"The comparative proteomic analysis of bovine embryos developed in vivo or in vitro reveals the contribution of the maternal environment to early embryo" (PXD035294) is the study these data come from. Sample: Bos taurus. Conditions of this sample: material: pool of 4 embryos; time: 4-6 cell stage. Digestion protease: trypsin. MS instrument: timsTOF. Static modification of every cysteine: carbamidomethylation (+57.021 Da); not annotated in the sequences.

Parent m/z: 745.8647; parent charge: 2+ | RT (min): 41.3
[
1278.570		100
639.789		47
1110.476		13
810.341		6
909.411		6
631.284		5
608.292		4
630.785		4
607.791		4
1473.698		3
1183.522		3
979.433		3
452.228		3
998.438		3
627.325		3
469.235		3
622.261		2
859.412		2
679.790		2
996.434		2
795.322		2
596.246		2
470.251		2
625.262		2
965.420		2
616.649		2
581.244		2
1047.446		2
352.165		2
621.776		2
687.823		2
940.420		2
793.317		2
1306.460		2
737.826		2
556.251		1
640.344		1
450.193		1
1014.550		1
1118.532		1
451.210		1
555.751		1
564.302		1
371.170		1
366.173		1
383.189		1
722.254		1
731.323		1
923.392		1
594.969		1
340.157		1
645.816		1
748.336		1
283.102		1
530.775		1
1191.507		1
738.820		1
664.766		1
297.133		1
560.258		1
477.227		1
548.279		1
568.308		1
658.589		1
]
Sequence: VLPANSVWM(+15.99)ENSK (99%)
Monoisotopic mass: 1489.7235 Da
Explained intensity: 72%
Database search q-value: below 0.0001
Organism: Bos taurus
Fragment matches:
[
1278.570		100 y11
639.789		47 y11 2+
1110.476		13 y9
810.341		6 y6
909.411		6 y7
631.284		5 y11-NH3 2+
608.292		4 y11-CH4SO 2+ isotope
630.785		4 y11-H2O 2+
607.791		4 y11-CH4SO 2+
1473.698		3 ?
1183.522		3 ?
979.433		3 ?
452.228		3 ?
998.438		3 ?
627.325		3 ?
469.235		3 int. PANSV
622.261		2 ?
859.412		2 ?
679.790		2 ?
996.434		2 y8
795.322		2 ?
596.246		2 ?
470.251		2 ?
625.262		2 ?
965.420		2 ?
616.649		2 ?
581.244		2 ?
1047.446		2 ?
352.165		2 ?
621.776		2 ?
687.823		2 y12-NH3 2+
940.420		2 ?
793.317		2 y6-NH3
1306.460		2 ?
737.826		2 ?
556.251		1 y9 2+ isotope
640.344		1 ?
450.193		1 ?
1014.550		1 ?
1118.532		1 ?
451.210		1 ?
555.751		1 y9 2+
564.302		1 b6-H2O
371.170		1 ?
366.173		1 ?
383.189		1 ?
722.254		1 ?
731.323		1 ?
923.392		1 ?
594.969		1 ?
340.157		1 ?
645.816		1 ?
748.336		1 ?
283.102		1 ?
530.775		1 ?
1191.507		1 ?
738.820		1 ?
664.766		1 ?
297.133		1 ?
560.258		1 ?
477.227		1 y4
548.279		1 ?
568.308		1 ?
658.589		1 ?
]